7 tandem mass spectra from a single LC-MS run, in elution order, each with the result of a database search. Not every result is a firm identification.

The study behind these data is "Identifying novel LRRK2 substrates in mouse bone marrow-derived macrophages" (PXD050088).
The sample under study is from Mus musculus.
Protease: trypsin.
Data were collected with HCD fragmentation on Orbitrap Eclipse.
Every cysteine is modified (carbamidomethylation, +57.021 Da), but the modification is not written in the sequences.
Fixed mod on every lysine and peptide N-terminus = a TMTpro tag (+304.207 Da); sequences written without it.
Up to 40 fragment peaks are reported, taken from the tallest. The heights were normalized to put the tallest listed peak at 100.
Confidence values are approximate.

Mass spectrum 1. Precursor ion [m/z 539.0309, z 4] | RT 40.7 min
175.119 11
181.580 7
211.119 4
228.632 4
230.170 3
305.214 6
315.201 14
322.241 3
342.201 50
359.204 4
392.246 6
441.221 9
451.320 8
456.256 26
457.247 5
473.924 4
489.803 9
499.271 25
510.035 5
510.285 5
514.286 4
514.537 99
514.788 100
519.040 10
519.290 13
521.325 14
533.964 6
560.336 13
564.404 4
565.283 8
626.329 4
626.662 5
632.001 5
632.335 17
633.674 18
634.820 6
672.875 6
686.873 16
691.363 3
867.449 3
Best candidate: SVS(ph)PLRSETEARPPSR (98%)
Modifications: phosphorylation on S3
Calculated mass: 2152.0962 Da
Stretches of unproven order: V2-S3, P4-R6, S7-E8, T9-E10, A11-R12, P14-S15
Ion assignments:
precursor-H3PO4++++ M+1 514.788
precursor-H3PO4++++ 514.537
y6++ 342.201
y4 456.256
y13+++ 499.271
b10-H3PO4++ 686.873
b3-H3PO4 560.336
y1 175.119
y15++++ 441.221
y10++ 565.283
y11-NH3++ 634.820
b1 392.246
cleaved tag 305.214
y8++ 457.247
y4++ 228.632
y3 359.204
y12-NH3++ 691.363

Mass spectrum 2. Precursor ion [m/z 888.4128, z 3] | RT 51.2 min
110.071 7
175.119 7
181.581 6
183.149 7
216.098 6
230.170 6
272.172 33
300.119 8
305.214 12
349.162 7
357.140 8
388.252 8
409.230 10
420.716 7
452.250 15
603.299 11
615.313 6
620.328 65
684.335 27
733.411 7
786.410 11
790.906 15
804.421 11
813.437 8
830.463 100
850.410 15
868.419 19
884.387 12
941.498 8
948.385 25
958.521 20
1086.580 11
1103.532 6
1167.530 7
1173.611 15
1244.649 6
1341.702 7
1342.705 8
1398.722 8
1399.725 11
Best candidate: M(ox)YS(ph)PSPSDGPASQQPLPNHPR (95%)
Modifications: oxidation on M1 and phosphorylation on S3
Calculated mass: 2662.2172 Da
Stretches of unproven order: S3-D8, P17-N18
Ion assignments:
y7 830.463
y5 620.328
y2 272.172
b3-H3PO4 684.335
b5-H2O 948.385
y8 958.521
b5-H3PO4 868.419
y10 1173.611
b1 452.250
cleaved tag 305.214
y13 M+1 1399.725
y5-NH3 603.299
y9 1086.580
y3 409.230
int(PSDG) 357.140
y8-NH3 941.498
y7-NH3 813.437
y12 M+1 1342.705
y13 1398.722
int(PSD) 300.119
y12 1341.702
y6 733.411
y1 175.119
b8-H3PO4 1167.530
int(PNH) 349.162
imm H 110.071
int(SQ) 216.098
b2 615.313
y11 1244.649

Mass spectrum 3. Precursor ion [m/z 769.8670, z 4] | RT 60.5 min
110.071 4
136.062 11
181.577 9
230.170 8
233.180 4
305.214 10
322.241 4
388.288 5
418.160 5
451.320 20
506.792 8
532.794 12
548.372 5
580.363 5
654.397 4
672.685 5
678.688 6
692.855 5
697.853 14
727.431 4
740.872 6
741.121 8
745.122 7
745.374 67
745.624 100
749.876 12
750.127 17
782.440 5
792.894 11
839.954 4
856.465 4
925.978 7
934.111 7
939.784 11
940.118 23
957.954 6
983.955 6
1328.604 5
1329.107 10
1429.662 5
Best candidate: NLSRGYS(ph)SQDAEEQDREFEK (65%) / NLS(ph)RGYSSQDAEEQDREFEK (25%)
Ion assignments (best match):
precursor-H3PO4++++ M+1 745.624
precursor-H3PO4++++ 745.374
y1 451.320
b10-H3PO4++ 697.853
b7-H3PO4++ 532.794
y10++ 792.894
cleaved tag 305.214
y5++ 506.792
y13++ 957.954
b15-H3PO4++ 983.955
y2 580.363
y8++ 692.855
y3 727.431

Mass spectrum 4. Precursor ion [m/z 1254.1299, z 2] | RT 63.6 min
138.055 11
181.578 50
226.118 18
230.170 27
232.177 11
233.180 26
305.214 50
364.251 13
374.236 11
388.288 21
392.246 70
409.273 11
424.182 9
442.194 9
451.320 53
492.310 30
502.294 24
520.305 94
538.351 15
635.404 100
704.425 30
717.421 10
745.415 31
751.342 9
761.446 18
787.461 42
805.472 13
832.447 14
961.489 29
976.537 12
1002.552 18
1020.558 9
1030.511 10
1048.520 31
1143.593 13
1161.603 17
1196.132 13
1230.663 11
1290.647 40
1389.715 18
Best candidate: SQPQSESIEVSQTS(ph)PSK (98%)
Modifications: phosphorylation on S14
Calculated mass: 2506.2449 Da
Stretches of unproven order: P3-Q4, S11-S14
Ion assignments:
y3 635.404
b2 520.305
b1 392.246
y1 451.320
cleaved tag 305.214
b9 1290.647
b4 745.415
b7 1048.520
a2 492.310
y4-H3PO4 704.425
b6 961.489
b2-H2O 502.294
int(QP) 226.118
b10 1389.715
b8 1161.603
y2 538.351
b5 832.447
y5-H3PO4 805.472
b8-H2O 1143.593
a1 364.251
b7-H2O 1030.511
a4 717.421
int(PQSE) 442.194
y7-H3PO4 1020.558

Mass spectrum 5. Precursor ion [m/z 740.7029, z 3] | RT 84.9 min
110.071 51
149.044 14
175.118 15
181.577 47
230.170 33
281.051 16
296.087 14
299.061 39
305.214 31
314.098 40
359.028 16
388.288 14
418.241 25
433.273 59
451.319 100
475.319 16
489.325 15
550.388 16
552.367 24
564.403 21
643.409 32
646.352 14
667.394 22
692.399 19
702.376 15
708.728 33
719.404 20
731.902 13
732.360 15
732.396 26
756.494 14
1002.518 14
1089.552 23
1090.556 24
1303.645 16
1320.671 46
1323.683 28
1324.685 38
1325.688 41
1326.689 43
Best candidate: LGPSS(ph)PAHSGALDLDGVSR (80%) / LGPS(ph)SPAHSGALDLDGVSR (10%)
Ion assignments (best match):
imm H 110.071
cleaved tag 305.214
y4 418.241
y11 M+1 1090.556
y11 1089.552
b2 475.319
y1 175.118
y15-H3PO4++ 732.360
y6 646.352
y10 1002.518

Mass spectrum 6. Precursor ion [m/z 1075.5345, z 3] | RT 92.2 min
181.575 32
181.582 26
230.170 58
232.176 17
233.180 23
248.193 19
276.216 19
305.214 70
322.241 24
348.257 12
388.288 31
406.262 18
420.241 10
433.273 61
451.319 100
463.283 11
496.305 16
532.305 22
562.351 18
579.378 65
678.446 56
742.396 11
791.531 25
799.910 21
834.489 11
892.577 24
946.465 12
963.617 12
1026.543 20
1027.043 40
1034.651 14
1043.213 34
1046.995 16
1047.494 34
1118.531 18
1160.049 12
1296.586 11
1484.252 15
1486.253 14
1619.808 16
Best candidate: TGS(ph)TSSKEDDYESDAATIVQK (80%) / TGSTS(ph)SKEDDYESDAATIVQK (10%) / TGST(ph)SSKEDDYESDAATIVQK (10%)
Ion assignments (best match):
y1 451.319
cleaved tag 305.214
y2 579.378
y3 678.446
b14-H3PO4++ M+1 1047.494
y4 791.531
y5 892.577
b3-H3PO4 532.305
b10-H3PO4++ 799.910
y2-NH3 562.351
b1 406.262
b14-H3PO4++ 1046.995
y7 1034.651
y6 963.617
b9-H3PO4++ 742.396
b2 463.283

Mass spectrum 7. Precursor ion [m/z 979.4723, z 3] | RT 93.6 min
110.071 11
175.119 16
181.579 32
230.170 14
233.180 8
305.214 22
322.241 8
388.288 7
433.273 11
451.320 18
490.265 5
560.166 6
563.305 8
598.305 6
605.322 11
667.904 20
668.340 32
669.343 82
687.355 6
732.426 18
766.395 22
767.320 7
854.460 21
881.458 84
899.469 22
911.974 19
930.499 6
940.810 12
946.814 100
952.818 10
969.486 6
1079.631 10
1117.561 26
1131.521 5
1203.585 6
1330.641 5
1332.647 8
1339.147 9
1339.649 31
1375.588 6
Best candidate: QGDNIS(ph)DDEDEVRVALVVHSGAAR (90%)
Modifications: phosphorylation on S6
Calculated mass: 2935.3997 Da
Stretches of unproven order: G2-D3, N4-S6, E9-D10, V12-R13, V14-V18, H19-A23
Ion assignments:
precursor-H3PO4+++ 946.814
y21-H3PO4++ 1117.561
cleaved tag 305.214
y16++ 854.460
y13++ 667.904
y17++ 911.974
y14++ 732.426
y1 175.119
b3 605.322
b1 433.273
imm H 110.071
y11 1079.631
y23-H3PO4++ 1203.585
y18++ 969.486
b10-H3PO4 1375.588
y6 598.305
b8-H3PO4 1131.521